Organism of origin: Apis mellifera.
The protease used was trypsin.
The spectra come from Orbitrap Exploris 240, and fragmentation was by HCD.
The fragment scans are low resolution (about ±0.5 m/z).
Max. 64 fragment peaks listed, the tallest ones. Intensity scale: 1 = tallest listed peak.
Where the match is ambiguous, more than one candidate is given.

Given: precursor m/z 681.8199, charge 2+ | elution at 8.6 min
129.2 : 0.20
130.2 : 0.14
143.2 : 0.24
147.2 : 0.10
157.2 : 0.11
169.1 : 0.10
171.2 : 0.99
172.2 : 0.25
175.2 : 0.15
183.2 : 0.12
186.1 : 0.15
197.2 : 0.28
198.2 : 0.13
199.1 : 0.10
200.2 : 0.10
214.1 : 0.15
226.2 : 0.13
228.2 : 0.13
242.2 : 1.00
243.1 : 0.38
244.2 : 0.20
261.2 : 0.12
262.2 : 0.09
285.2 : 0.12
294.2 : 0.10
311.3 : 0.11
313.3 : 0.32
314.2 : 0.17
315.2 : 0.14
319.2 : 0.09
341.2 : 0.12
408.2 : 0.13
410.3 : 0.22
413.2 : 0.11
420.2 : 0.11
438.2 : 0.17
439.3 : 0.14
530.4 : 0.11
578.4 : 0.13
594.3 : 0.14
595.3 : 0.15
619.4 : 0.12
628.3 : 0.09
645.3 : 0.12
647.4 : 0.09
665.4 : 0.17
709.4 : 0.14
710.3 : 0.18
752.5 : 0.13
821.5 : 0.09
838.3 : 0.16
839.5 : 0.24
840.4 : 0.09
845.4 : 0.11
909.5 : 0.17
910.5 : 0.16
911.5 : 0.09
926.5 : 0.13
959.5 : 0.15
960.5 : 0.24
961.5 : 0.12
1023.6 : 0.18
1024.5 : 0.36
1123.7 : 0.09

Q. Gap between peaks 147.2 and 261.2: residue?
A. The difference is 114.0, which corresponds to asparagine (N), residue mass 114.0.

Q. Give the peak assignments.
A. 129.2 -> y1-H2O+, 143.2 -> a2+, 147.2 -> y1+, 171.2 -> b2+, 214.1 -> a3+, 242.2 -> b3+, 261.2 -> y2+, 313.3 -> a4+, 341.2 -> b4+, 408.2 -> y3+, 438.2 -> b5-NH3+, 594.3 -> y5+, 752.5 -> b8-NH3+

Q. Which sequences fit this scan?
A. IGAVNAENGEM[Oxidation]NK, 0.99

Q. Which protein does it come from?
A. Aconitate hydratase, mitochondrial (408446, A0A7M7R2P2), residues 625 to 637.

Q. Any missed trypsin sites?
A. No.